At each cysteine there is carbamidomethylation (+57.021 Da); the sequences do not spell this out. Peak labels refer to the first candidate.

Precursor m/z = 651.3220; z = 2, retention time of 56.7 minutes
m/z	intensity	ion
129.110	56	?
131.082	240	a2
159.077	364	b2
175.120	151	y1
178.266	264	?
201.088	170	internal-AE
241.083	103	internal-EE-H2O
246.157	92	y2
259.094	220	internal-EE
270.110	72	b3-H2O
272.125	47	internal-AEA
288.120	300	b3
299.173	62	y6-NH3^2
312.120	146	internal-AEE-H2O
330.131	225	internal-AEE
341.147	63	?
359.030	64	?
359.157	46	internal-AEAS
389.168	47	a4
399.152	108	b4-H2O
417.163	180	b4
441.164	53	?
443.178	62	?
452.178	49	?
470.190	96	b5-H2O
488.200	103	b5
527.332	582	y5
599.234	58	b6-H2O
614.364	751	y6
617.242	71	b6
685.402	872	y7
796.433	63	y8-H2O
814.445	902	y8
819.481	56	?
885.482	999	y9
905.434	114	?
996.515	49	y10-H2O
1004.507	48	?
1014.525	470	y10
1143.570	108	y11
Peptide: SAEEAEASPLAAR (confidence 0.99)
Modified residues: none; Molecular formula: C53H88N16O22; Theoretical neutral mass: 1300.6259 Da; Bonds covered: 9 of 12; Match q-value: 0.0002; Protein: Nitrogen fixation protein (nifUch1, Q2KD83); Position in protein: 32-44

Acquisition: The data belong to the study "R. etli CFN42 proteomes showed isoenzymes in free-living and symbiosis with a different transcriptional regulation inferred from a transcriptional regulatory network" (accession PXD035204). Biological source: Rhizobium etli CFN 42. Experimental condition: strain: CFN42; material: bacteroids from root nodules; setting: symbiosis with Phaseolus vulgaris; time: 18 days post-inoculation. Peptides were produced with trypsin as the protease. Acquisition details: instrument LTQ, fragmentation HCD.